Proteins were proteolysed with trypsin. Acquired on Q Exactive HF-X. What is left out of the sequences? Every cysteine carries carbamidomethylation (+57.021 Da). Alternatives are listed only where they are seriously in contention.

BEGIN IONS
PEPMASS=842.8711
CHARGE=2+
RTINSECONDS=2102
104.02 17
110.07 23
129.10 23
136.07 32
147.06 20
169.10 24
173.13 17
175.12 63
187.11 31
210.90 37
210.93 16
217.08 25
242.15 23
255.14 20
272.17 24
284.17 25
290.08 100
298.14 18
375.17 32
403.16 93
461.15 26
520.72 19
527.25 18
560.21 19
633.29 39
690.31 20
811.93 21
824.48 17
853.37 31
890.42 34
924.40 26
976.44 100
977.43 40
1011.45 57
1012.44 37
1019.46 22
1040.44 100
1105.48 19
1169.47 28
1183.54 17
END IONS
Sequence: not identified